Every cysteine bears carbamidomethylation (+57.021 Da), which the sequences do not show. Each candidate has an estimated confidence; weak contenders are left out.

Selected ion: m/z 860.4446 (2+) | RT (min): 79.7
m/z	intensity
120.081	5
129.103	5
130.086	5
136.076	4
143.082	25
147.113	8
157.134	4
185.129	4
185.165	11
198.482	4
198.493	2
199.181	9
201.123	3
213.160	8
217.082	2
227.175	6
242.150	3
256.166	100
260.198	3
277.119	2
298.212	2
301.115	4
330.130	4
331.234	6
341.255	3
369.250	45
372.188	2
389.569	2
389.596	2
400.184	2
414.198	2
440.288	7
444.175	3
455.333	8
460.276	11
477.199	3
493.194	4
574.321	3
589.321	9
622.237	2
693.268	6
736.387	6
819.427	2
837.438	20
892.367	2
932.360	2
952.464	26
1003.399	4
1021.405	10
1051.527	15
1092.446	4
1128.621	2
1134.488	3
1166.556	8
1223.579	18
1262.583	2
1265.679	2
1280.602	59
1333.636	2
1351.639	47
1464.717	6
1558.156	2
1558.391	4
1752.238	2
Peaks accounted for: 147.113 y1, 260.198 y2, 331.234 y3, 460.276 y4, 589.321 y5, 736.387 y6, 837.438 y7, 952.464 y8, 1051.527 y9, 1166.556 y10, 1223.579 y11, 1280.602 y12, 1351.639 y13, 1464.717 y14, 143.082 b1, 256.166 b2, 369.250 b3, 440.288 b4, 129.103 y1-H2O, 130.086 y1-NH3, 819.427 y7-H2O, 1262.583 y12-H2O, 1333.636 y13-H2O, 341.255 a3, 157.134 internal-IA-CO, 185.129 internal-IA, 199.181 internal-II-CO, 217.082 internal-DT, 227.175 internal-II, 242.150 internal-IAG, 277.119 internal-FE, 298.212 internal-IIA, 301.115 internal-AGGD, 330.130 internal-DVD, 477.199 internal-FEEA, 493.194 internal-DTFE, 120.081 imm. F
Best match: [Carbamyl]-VIIAGGDVDTFEEAIK [0.85]; alternatively another sequence or form [0.15]
Modified residues: carbamylation on the N-terminus
Chemical formula: C76H122N18O27
Theoretical neutral mass: 1718.8727 Da
Error: +1.1 ppm
Matched intensity: 83%
From protein: NAD(P)-dependent alcohol dehydrogenase (adh, A0A0B7H1Q9)
Residues: 239-254
Neutral mass: 1718.875 Da
Order not fixed by the main ion series: none

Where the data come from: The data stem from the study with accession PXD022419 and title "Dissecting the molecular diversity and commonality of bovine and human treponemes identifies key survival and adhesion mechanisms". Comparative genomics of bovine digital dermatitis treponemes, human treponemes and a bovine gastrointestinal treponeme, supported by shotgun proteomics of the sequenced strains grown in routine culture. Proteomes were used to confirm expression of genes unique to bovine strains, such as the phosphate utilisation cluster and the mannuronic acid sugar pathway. Sample details: organism: Treponema phagedenis; material: cell pellet. Proteins were proteolysed with trypsin. The mass spectrometer was Q Exactive.